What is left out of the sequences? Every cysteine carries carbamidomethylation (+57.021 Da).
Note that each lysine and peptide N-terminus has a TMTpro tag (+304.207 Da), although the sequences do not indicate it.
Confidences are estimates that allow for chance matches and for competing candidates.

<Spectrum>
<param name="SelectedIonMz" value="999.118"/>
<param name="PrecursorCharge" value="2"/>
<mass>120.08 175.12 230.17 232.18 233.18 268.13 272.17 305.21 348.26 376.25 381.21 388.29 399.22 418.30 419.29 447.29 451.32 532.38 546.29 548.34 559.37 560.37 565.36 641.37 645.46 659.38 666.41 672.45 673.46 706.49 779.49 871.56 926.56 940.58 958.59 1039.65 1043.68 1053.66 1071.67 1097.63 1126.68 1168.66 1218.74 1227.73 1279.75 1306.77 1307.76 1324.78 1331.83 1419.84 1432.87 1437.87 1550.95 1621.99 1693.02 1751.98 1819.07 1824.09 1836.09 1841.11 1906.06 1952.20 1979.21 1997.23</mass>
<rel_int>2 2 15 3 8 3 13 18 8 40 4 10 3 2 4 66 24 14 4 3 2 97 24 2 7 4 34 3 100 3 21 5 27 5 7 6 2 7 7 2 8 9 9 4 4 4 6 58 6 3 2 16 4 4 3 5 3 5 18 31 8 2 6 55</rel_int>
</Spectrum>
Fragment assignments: y1 +K = 451.32, y2 +N = 565.36, y3 +T = 666.41, y4 +L = 779.49, y5 +F = 926.56, y6 +I = 1039.65, y7 +S = 1126.68, y8 +T = 1227.73, y9 +P = 1324.78, y10 +L = 1437.87, y11 +I = 1550.95, y12 +A = 1621.99, b1 +A = 376.25, b2 +A = 447.29, b3 +I = 560.37, b4 +L = 673.46, b6 +PT = 871.56, b7 +S = 958.59, b8 +I = 1071.67, b9 +F = 1218.74, b10 +L = 1331.83, b11 +T = 1432.87, y2-NH3 = 548.34, y9-H2O = 1306.77, y9-NH3 = 1307.76, y10-H2O = 1419.84, b7-H2O = 940.58, b8-H2O = 1053.66, a1 = 348.26, a2 = 419.29, a3 = 532.38, a4 = 645.46, a8 = 1043.68, precursor = 1997.23, LPTS internal = 399.22, PTSIF internal = 546.29, PTSIFL internal = 659.38, imm(F) = 120.08, intact tag = 305.21
Matches:
#1 AAILPTSIFLTNK [secure, 99%]
Mods: only the fixed ones; Molecular formula: C81[13C]14H159N17[15N]4O24; Calculated monoisotopic mass: 1996.2218 Da; Cleavages seen: 12 of 12; Protein match: Protein arginine N-methyltransferase 5 (PRMT5, A0A9F2WHV3); Order taken from the database: none

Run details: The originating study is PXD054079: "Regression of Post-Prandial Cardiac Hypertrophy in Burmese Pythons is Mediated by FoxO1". This sample is of Python bivittatus origin. Digested with trypsin. What were the spectra measured on? Q Exactive HF-X. Processing: isotope clusters collapsed and converted to charge 1; other peaks left as measured.